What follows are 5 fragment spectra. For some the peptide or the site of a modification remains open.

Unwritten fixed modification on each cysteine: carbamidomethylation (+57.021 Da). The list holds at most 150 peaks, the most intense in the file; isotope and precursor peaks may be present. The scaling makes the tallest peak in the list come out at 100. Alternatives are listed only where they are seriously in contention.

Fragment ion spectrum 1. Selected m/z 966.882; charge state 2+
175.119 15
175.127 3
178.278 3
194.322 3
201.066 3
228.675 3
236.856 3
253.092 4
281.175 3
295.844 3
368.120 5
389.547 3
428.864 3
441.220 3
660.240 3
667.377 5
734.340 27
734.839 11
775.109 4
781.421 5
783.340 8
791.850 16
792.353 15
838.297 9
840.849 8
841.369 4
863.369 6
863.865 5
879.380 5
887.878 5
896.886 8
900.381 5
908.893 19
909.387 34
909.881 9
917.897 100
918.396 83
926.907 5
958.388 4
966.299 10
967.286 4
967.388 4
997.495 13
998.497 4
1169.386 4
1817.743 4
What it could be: no confident match
Neutral mass: 1931.749 Da

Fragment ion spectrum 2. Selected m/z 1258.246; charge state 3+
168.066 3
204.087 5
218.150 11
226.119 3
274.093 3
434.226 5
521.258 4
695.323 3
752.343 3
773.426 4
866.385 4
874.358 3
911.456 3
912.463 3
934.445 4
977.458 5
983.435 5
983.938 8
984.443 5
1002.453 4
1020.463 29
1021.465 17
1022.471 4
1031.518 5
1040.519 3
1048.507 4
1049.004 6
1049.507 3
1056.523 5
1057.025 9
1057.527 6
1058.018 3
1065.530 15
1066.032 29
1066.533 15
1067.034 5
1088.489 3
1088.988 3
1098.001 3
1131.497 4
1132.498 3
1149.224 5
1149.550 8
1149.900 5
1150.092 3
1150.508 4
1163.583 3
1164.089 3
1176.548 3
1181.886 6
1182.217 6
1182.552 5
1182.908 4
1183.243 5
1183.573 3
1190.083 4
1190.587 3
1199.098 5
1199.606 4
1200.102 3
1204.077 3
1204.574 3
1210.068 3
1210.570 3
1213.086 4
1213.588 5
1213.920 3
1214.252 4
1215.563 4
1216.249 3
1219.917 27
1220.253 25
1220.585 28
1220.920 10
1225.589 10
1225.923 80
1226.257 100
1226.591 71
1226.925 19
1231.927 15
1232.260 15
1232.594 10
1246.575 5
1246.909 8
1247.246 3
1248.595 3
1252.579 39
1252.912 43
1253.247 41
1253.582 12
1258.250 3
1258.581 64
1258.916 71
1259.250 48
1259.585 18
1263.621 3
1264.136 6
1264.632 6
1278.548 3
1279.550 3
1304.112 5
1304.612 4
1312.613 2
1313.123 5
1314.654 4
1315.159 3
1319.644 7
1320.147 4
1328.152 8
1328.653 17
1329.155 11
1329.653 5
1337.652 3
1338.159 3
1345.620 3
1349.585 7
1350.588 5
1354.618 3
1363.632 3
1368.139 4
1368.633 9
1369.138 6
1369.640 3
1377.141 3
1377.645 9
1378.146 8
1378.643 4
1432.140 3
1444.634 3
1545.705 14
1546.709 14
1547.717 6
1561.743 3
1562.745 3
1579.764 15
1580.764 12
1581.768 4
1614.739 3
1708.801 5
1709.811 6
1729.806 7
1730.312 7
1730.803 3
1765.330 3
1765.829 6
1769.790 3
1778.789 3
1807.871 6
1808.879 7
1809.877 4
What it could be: {"ETPQGELRPEVVEDEVPRS(ph)PVAEEPGGGGSSSSEAK": "secure"}
Neutral mass: 3771.716 Da
Stretches of unproven order: E1-R8, P9-D14, P17-S19, P20-V21, P25-G26, S33-E34, A35-K36
Annotation: {"1252.912": "precursor-NH3 3+ iso1", "1253.247": "precursor-NH3 3+ iso2", "1252.579": "precursor-NH3 3+", "1020.463": "y12", "1066.032": "b19-H3PO4 2+ iso1", "1328.653": "b24-H3PO4 2+ iso1", "1021.465": "y12 iso1", "1065.530": "b19-H3PO4 2+", "1066.533": "b19-H3PO4 2+ iso2", "1579.764": "b14", "1545.705": "y17", "1546.709": "y17 iso1", "1580.764": "b14 iso1", "1253.582": "precursor-NH3 3+ iso3", "1329.155": "b24-H3PO4 2+ iso2", "218.150": "y2", "1225.589": "precursor-H3PO4 3+", "1368.633": "b24-NH3 2+", "1377.645": "b24 2+ iso1", "983.938": "y20 2+ iso1", "1378.146": "b24 2+ iso2", "1328.152": "b24-H3PO4 2+", "1349.585": "y15", "1808.879": "b16 iso1", "1264.136": "b23-H3PO4 2+ iso1", "1369.138": "b24-NH3 2+ iso1", "1709.811": "b15 iso1", "1547.717": "y17 iso2", "1049.004": "y22-H3PO4 2+ iso1", "1264.632": "b23-H3PO4 2+ iso2", "1807.871": "b16", "1350.588": "y15 iso1", "1067.034": "b19-H3PO4 2+ iso3", "1304.112": "b23-NH3 2+", "1329.653": "b24-H3PO4 2+ iso3", "1199.098": "b22-H3PO4 2+", "983.435": "y20 2+", "434.226": "y4", "1313.123": "b23 2+ iso1", "984.443": "y20 2+ iso2", "1708.801": "b15", "1809.877": "b16 iso2", "1022.471": "y12 iso2", "521.258": "y5", "1368.139": "b24-H2O 2+", "1048.507": "y22-H3PO4 2+", "1304.612": "b23-NH3 2+ iso1", "1199.606": "b22-H3PO4 2+ iso1", "1002.453": "y12-H2O", "934.445": "y20-H3PO4 2+", "1378.643": "b24 2+ iso3", "1581.768": "b14 iso2", "866.385": "y10", "1131.497": "y13-H2O", "1369.640": "b24-NH3 2+ iso2", "1049.507": "y22-H3PO4 2+ iso2", "226.119": "internal PQ", "1562.745": "b14-NH3", "1278.548": "y14", "1377.141": "b24 2+", "911.456": "b8", "1561.743": "b14-H2O", "695.323": "y7", "1263.621": "b23-H3PO4 2+", "1200.102": "b22-H3PO4 2+ iso2", "1163.583": "b21-H3PO4 2+", "1164.089": "b21-H3PO4 2+ iso1", "1258.250": "precursor 3+", "1279.550": "y14 iso1", "1088.988": "y22-H2O 2+ iso1", "1088.489": "y22-H2O 2+", "1132.498": "y13-H2O iso1", "1769.790": "b34-NH3 2+", "752.343": "y8", "912.463": "b8 iso1", "1614.739": "y18-H3PO4", "1312.613": "b23 2+"}

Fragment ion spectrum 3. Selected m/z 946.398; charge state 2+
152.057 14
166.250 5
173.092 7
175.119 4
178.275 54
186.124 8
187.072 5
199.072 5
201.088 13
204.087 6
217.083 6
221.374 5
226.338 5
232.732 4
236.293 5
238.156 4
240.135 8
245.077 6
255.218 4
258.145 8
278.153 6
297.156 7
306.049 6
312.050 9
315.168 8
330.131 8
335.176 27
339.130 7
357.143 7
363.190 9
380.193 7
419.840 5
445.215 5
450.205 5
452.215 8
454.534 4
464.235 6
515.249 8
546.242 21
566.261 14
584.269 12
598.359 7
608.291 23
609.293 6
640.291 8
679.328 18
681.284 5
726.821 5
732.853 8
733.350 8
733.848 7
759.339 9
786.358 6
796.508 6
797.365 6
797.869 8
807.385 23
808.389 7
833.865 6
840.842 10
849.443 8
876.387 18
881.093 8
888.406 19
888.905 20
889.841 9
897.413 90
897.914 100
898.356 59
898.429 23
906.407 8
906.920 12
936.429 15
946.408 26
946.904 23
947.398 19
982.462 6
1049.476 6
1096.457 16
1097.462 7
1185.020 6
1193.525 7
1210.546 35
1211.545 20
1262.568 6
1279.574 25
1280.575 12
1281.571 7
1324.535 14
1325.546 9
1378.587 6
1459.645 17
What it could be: {"AEEGKS(ph)PFRESSGDGMK": "secure"}
Neutral mass: 1890.781 Da
Stretches of unproven order: A1-E2, G4-K5, P7-E10, S11-G13, M16-K17
Annotation: {"897.914": "precursor-H3PO4 2+ iso1", "897.413": "precursor-H3PO4 2+", "1210.546": "y11", "335.176": "y3", "946.408": "precursor 2+", "1279.574": "y12-H3PO4", "946.904": "precursor 2+ iso1", "898.429": "precursor-H3PO4 2+ iso2", "1211.545": "y11 iso1", "947.398": "precursor 2+ iso2", "1459.645": "b14-H3PO4", "201.088": "b2", "584.269": "b6-H3PO4", "1280.575": "y12-H3PO4 iso1", "733.350": "y14-H3PO4 2+ iso1", "640.291": "y12-H3PO4 2+", "515.249": "b5", "797.869": "y15-H3PO4 2+ iso1", "732.853": "y14-H3PO4 2+", "330.131": "b3", "315.168": "internal EGK", "297.156": "internal EGK-H2O", "173.092": "a2", "733.848": "y14-H3PO4 2+ iso2", "1281.571": "y12-H3PO4 iso2", "797.365": "y15-H3PO4 2+", "278.153": "y2", "681.284": "y7", "450.205": "y4"}

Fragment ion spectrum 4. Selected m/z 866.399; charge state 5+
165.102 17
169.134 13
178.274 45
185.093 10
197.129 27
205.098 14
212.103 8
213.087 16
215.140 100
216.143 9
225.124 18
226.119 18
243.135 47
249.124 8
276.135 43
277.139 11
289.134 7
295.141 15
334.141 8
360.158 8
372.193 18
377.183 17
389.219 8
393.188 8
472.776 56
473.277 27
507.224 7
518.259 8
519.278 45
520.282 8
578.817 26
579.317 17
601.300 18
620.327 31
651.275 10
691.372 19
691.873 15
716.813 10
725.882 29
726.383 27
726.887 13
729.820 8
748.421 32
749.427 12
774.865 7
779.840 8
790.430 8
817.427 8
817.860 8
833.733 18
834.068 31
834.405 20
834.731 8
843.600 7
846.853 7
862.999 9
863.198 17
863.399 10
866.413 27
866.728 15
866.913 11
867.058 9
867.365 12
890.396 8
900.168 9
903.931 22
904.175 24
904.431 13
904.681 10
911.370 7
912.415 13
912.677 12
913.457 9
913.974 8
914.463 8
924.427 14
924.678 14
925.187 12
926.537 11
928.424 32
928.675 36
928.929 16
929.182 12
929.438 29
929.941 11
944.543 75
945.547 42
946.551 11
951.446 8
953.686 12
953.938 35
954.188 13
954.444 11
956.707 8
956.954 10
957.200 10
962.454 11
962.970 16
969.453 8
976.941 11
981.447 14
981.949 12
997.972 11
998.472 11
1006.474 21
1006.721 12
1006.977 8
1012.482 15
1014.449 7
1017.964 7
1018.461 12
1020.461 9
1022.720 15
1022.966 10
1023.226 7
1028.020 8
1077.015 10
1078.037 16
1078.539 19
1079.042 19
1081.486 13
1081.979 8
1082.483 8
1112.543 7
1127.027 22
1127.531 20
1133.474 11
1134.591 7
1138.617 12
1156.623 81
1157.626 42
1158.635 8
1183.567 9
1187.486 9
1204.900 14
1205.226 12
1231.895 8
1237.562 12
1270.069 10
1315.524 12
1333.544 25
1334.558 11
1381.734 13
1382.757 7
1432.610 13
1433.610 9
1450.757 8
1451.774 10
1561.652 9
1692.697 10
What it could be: unknown
Neutral mass: 4326.959 Da

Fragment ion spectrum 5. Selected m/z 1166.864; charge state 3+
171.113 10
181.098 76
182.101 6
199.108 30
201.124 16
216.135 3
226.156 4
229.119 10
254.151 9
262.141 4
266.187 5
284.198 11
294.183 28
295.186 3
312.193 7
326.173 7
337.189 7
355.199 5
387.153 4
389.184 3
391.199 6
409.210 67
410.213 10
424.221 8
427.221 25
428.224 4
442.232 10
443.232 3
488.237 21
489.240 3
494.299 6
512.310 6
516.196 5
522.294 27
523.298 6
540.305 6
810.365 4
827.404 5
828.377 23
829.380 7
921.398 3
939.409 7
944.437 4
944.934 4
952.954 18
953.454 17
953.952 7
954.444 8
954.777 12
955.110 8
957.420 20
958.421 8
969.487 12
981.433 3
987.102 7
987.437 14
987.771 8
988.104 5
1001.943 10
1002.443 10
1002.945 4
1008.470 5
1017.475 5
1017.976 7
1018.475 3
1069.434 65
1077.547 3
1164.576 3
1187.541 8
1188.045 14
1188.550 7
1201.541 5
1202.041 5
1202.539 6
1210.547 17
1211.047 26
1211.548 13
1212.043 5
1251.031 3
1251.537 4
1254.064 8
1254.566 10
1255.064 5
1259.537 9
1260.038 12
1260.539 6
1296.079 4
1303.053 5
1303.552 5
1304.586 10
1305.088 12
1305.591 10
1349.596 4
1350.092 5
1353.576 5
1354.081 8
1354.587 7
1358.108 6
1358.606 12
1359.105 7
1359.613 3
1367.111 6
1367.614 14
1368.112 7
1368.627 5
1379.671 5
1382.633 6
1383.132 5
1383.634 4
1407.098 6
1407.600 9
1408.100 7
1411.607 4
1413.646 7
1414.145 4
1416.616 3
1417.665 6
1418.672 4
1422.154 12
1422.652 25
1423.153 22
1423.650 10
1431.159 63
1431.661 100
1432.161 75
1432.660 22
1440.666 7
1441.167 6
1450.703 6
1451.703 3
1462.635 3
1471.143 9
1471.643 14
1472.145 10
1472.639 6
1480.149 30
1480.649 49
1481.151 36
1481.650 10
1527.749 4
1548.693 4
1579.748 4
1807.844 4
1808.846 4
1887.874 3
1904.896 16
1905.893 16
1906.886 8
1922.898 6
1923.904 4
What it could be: {"DLPTIPGVTSPSSDEPPMEASQSHLRNS(ph)PEDK": "secure"}
Neutral mass: 3497.570 Da
Stretches of unproven order: D1-L2, P6-V8, P11-E15, P16-E19, A20-S28, P29-E30, D31-K32
Annotation: {"1431.661": "y27-H3PO4 2+ iso1", "181.098": "internal PT-H2O", "1432.161": "y27-H3PO4 2+ iso2", "409.210": "b4-H2O", "1431.159": "y27-H3PO4 2+", "1480.649": "y27 2+ iso1", "1481.151": "y27 2+ iso2", "199.108": "internal PT", "1480.149": "y27 2+", "294.183": "internal LPT-H2O", "522.294": "b5-H2O", "1211.047": "y22-H3PO4 2+ iso1", "427.221": "b4", "1432.660": "y27-H3PO4 2+ iso3", "488.237": "y4", "952.954": "y17-H3PO4 2+", "1210.547": "y22-H3PO4 2+", "953.454": "y17-H3PO4 2+ iso1", "1905.893": "y17-H3PO4 iso1", "201.124": "a2", "1904.896": "y17-H3PO4", "1471.643": "y27-H2O 2+ iso1", "1211.548": "y22-H3PO4 2+ iso2", "1305.088": "y24-H3PO4 2+ iso1", "1260.038": "y22 2+ iso1", "410.213": "b4-H2O iso1", "1481.650": "y27 2+ iso3", "1304.586": "y24-H3PO4 2+", "1001.943": "y17 2+", "1472.145": "y27-H2O 2+ iso2", "1254.566": "y23-H3PO4 2+ iso1", "171.113": "internal PT-CO", "229.119": "b2", "442.232": "internal PGVTS", "1305.591": "y24-H3PO4 2+ iso2", "1002.443": "y17 2+ iso1", "1471.143": "y27-H2O 2+", "1259.537": "y22 2+", "254.151": "internal PGV", "1354.081": "y24 2+ iso1", "954.444": "y17-H3PO4 2+ iso3", "1254.064": "y23-H3PO4 2+", "1906.886": "y17-H3PO4 iso2", "953.952": "y17-H3PO4 2+ iso2", "1354.587": "y24 2+ iso2", "326.173": "b3", "312.193": "internal LPT", "1017.976": "y18-H3PO4 2+ iso1", "182.101": "internal PT-H2O iso1", "1260.539": "y22 2+ iso2", "1450.703": "y13-H3PO4", "512.310": "a5", "523.298": "b5-H2O iso1", "1472.639": "y27-H2O 2+ iso3", "540.305": "b5", "1382.633": "y26-H3PO4 2+", "1379.671": "y12-H3PO4", "1255.064": "y23-H3PO4 2+ iso2", "1303.552": "y23 2+ iso1", "1303.053": "y23 2+", "1017.475": "y18-H3PO4 2+", "1353.576": "y24 2+", "1383.132": "y26-H3PO4 2+ iso1", "355.199": "internal PGVT", "1212.043": "y22-H3PO4 2+ iso3", "516.196": "internal PSSDE", "827.404": "y7-H3PO4", "387.153": "internal PSSD", "1251.537": "y22-NH3 2+ iso1", "1383.634": "y26-H3PO4 2+ iso2", "428.224": "b4 iso1", "262.141": "y2", "1579.748": "y14-H3PO4", "1002.945": "y17 2+ iso2", "1808.846": "y16-H3PO4 iso1", "1548.693": "y13", "1807.844": "y16-H3PO4", "1164.576": "y10-H3PO4", "1251.031": "y22-NH3 2+", "1018.475": "y18-H3PO4 2+ iso2", "1451.703": "y13-H3PO4 iso1", "443.232": "internal PGVTS iso1", "1077.547": "y9-H3PO4", "295.186": "internal LPT-H2O iso1", "489.240": "y4 iso1"}

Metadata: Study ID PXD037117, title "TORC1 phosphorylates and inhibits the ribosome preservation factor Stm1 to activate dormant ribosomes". Species in the dataset: Saccharomyces cerevisiae and Homo sapiens. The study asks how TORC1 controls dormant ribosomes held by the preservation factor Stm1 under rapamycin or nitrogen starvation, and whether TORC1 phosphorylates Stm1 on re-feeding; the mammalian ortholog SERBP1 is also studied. The mass spectrometer used for acquisition was Orbitrap Fusion Lumos.